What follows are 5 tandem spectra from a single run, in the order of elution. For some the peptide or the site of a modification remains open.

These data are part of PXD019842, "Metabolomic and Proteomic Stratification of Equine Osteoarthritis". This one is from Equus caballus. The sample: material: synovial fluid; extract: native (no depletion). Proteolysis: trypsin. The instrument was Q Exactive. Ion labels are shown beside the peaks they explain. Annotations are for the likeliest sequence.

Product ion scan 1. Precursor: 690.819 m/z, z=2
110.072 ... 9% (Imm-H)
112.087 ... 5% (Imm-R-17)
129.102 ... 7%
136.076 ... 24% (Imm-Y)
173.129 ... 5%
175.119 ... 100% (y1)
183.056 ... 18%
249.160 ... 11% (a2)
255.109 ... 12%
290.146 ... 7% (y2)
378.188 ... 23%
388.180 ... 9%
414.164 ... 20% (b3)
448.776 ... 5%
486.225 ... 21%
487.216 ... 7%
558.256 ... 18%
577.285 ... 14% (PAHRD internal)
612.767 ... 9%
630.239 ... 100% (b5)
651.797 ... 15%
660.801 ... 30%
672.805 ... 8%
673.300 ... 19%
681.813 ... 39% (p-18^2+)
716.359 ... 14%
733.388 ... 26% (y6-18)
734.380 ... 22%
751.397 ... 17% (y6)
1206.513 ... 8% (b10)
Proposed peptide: YIDTDPAHRDR with a sodium ion in place of a proton (+21.982 Da); the site is not settled 0.40

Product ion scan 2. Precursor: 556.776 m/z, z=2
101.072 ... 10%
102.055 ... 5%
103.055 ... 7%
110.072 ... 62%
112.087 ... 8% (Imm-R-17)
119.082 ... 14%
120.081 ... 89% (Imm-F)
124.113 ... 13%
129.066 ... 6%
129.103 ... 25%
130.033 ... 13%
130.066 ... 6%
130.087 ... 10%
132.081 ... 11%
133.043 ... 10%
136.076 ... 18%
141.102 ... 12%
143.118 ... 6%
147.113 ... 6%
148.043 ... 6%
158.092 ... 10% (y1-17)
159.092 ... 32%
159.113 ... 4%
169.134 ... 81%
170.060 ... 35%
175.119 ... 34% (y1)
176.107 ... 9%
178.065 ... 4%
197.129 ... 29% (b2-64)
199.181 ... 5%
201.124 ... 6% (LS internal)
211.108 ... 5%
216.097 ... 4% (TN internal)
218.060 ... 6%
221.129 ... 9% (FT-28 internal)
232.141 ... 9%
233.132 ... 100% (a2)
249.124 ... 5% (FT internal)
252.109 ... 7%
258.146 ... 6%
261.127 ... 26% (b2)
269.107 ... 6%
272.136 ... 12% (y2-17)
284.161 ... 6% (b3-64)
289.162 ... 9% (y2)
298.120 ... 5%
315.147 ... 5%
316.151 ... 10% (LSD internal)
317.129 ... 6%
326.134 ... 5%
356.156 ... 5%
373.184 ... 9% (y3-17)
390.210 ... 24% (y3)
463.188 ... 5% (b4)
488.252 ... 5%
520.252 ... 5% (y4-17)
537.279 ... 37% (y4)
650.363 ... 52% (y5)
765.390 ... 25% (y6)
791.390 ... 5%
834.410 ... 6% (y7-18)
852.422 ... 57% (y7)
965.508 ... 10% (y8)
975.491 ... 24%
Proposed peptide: M(ox)LSDLFTNR 0.99
Matched intensity: 54%

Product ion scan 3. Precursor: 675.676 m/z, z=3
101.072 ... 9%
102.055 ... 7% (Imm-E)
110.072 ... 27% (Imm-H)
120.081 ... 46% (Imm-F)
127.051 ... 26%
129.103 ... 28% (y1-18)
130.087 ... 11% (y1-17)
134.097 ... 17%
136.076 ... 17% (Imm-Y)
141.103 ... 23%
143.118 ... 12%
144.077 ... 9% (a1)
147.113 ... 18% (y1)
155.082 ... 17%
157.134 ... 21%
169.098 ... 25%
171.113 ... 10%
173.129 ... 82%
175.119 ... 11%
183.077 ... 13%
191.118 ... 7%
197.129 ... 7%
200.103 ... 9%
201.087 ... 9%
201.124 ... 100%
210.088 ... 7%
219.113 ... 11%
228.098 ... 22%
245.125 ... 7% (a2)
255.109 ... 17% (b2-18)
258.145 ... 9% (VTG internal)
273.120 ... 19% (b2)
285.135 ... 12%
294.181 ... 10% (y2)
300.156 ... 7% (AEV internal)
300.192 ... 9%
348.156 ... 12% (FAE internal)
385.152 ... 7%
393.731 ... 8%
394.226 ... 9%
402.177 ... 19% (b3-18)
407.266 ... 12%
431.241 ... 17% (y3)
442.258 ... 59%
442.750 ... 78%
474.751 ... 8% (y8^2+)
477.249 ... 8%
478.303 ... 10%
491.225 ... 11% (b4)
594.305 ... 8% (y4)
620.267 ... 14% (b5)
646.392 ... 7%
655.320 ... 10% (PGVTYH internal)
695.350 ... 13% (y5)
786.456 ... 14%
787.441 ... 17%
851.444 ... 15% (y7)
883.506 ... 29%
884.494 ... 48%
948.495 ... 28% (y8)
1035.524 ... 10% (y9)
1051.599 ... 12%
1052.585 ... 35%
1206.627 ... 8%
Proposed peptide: (cam)-NTFAEVTGLSPGVTYHFK 0.70

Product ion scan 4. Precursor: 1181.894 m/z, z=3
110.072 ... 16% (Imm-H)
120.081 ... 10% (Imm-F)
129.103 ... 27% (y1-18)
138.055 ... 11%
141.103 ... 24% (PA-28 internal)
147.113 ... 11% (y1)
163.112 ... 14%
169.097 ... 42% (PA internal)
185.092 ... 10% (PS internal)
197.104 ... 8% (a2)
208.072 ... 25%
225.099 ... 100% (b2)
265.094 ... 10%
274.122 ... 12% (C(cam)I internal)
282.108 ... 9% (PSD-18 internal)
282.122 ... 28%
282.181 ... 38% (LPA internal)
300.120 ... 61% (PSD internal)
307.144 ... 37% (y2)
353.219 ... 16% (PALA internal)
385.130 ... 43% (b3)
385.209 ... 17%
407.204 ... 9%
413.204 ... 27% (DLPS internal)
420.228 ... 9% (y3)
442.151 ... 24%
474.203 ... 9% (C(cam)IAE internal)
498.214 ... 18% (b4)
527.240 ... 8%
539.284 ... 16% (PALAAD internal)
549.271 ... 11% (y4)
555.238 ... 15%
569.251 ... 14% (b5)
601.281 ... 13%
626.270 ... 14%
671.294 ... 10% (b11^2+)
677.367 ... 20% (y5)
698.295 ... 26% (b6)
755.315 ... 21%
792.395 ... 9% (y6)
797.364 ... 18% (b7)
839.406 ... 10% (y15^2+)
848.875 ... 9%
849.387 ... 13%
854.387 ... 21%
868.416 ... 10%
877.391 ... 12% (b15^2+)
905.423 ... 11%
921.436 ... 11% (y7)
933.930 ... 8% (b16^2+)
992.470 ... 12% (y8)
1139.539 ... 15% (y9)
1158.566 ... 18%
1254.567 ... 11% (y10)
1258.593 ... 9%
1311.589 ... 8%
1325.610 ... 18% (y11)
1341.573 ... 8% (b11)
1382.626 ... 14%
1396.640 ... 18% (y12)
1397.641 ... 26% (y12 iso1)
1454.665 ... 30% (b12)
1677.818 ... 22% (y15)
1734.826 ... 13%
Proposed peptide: SHC(cam)IAEVK(cam)EDDLPSDLPALAADFAEDKEIC(cam)K 0.15; or SHC(cam)IAEVKE(cam)DDLPSDLPALAADFAEDKEIC(cam)K 0.15; or SHC(cam)IAE(cam)VKEDDLPSDLPALAADFAEDKEIC(cam)K 0.15; or SHC(cam)IAEVKED(cam)DLPSDLPALAADFAEDKEIC(cam)K 0.10

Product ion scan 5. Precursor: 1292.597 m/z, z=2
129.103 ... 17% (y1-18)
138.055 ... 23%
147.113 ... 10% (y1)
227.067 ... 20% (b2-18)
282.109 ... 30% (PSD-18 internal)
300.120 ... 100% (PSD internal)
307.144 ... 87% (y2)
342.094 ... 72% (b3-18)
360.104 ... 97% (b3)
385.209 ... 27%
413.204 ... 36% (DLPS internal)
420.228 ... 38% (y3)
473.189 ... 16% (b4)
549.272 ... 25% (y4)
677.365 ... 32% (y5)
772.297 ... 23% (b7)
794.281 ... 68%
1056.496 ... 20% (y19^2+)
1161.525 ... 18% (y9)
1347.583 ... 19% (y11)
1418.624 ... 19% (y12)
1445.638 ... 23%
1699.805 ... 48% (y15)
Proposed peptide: EDDLPSDLPALAADFAEDKEIC(cam)K, carrying a sodium ion in place of a proton (+21.982 Da) at an undetermined site 0.90
From protein: Albumin (ALB, P35747)
Location: 318-340
Taxon: Equus caballus